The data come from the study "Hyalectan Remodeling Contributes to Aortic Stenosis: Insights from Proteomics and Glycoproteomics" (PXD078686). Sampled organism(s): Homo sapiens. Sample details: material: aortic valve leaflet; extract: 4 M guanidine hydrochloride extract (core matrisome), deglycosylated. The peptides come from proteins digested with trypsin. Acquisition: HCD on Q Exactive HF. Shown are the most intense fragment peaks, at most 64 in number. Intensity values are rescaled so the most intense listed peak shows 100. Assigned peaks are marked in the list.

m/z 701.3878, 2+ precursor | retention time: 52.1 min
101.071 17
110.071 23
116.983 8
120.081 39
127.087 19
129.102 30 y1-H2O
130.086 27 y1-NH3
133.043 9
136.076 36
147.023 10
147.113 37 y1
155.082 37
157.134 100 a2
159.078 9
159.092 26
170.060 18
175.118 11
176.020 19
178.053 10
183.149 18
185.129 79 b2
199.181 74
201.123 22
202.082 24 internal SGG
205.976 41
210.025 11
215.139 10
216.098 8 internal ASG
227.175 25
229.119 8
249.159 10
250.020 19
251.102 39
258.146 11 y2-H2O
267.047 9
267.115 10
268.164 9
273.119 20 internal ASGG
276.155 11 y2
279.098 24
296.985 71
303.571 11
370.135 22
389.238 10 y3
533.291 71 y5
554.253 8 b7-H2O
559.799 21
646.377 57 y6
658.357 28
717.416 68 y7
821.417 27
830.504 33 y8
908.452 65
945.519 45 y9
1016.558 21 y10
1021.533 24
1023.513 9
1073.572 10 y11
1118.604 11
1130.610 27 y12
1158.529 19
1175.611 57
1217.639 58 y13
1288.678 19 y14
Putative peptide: LASGGADLALGSIEK
Match confidence: 0.90
Other contenders: nothing close
Elemental formula: C60H104N16O22
Matched intensity: 44%
Bond coverage: 13 of 14
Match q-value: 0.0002
Protein match: Perilipin-1 (PLIN1, O60240)
Protein positions: 172-186
Species: Homo sapiens
Neutral mass: 1400.761 Da
Order not shown by the fragments: G11-S12